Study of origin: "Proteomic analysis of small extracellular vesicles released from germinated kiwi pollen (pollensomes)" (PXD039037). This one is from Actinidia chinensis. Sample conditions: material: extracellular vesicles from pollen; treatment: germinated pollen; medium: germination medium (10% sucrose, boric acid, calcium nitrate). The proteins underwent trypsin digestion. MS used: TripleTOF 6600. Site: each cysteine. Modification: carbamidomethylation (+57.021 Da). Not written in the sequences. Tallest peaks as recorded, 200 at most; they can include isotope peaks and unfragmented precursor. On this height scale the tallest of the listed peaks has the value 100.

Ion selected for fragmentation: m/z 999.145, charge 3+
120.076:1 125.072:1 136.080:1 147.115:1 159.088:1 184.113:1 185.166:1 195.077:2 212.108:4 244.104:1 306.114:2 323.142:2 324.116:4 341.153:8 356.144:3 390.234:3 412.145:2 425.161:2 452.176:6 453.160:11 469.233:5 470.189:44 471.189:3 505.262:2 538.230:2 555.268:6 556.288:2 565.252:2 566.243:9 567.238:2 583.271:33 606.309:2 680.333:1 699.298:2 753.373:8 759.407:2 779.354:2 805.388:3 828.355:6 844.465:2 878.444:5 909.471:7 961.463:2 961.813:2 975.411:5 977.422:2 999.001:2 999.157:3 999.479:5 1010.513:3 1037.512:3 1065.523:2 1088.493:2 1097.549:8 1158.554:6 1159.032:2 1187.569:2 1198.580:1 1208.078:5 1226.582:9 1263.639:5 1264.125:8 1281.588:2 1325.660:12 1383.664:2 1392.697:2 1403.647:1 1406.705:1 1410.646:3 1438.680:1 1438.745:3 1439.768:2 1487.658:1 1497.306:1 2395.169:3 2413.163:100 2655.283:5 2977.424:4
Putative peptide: NPEEIPWGETGAEFIVESTGVFTDKDK (prob. 99%)
Share of listed intensity explained: 72%; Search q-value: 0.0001; Observed mass: 2994.413 Da; Residues whose order the peaks leave open: N1-E3, G8-A12, E13-F14, G20-V21, K25-D26
Fragment ions:
y1	147.115
y3	390.234
y4	505.262
y5	606.309
y6	753.373
y8	909.471
y9	1010.513
y10	1097.549
y11	1226.582
y12	1325.660
y13	1438.745
y20²⁺	1065.523
y21²⁺	1158.554
y22	2413.163
y23²⁺	1263.639
y24	2655.283
b4	470.189
b5	583.271
b6	680.333
b12	1281.588
y22-H2O	2395.169
y22-NH3²⁺	1198.580
y25-H2O²⁺	1383.664
b2-NH3	195.077
b3-NH3	324.116
b4-H2O	452.176
b4-NH3	453.160
b5-NH3	566.243
int PEE	356.144
int PEEI	469.233
b4 M+1	471.189